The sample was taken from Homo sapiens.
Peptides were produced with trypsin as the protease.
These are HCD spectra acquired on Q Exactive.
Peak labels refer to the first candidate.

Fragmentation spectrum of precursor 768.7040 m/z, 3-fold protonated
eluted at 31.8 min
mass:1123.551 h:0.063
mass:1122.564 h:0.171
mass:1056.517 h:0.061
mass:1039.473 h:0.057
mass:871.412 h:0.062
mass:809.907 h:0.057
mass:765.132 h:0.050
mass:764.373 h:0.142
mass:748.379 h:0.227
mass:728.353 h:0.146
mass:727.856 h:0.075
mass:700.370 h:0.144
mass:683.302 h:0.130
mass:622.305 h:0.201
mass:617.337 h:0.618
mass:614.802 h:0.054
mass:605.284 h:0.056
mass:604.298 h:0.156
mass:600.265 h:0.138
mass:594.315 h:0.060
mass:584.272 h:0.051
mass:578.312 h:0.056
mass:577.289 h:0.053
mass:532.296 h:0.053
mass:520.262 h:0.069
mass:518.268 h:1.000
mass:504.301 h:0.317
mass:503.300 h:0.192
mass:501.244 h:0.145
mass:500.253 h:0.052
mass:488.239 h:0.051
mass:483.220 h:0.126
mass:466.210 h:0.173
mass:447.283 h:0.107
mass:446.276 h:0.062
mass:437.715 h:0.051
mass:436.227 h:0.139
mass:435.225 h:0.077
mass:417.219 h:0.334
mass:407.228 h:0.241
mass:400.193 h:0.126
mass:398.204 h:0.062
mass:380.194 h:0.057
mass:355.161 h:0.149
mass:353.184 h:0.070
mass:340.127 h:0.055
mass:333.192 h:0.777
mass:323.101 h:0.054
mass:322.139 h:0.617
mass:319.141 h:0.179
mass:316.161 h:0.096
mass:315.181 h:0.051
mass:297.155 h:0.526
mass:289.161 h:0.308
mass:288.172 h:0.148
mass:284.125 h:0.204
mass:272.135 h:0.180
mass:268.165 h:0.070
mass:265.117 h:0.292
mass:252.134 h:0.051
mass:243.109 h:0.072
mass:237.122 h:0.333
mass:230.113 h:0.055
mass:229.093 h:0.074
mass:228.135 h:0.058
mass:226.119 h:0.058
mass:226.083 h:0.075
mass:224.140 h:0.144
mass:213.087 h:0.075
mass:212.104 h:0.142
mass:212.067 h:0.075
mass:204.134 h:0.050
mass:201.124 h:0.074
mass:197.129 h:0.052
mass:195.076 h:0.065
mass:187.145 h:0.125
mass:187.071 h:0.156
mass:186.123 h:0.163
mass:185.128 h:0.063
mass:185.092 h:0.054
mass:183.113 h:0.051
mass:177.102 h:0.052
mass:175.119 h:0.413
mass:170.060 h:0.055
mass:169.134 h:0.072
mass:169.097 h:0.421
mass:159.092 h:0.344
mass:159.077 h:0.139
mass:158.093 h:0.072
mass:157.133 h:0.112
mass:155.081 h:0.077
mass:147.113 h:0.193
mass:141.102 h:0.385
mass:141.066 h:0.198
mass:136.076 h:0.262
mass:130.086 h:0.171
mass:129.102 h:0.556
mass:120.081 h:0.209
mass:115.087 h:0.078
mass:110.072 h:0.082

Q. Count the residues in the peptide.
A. Residue count: 21.

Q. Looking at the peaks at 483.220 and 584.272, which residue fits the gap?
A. The gap is 101.052, which matches threonine (T), residue mass 101.048.

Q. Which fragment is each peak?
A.
ion	m/z
y1-NH3	158.093
a2	159.077
y1	175.119
b2	187.071
y2-NH3	272.135
b3	284.125
y2	289.161
internal-PAQ	297.155
b4	355.161
internal-PAQT	398.204
y3-NH3	400.193
y3	417.219
y7-H2O++	437.715
b5	483.220
y4-H2O	500.253
y4-NH3	501.244
y4	518.268
b6	584.272
internal-PAQTSD	600.265
y5	617.337
y6-CH4SO	700.370
y6	764.373
y9-CH4SO	1056.517

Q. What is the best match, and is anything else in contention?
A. ADPAQTSDTLALNNQM(ox)VTQNR
Assignment confidence: 99%
Close rivals: none found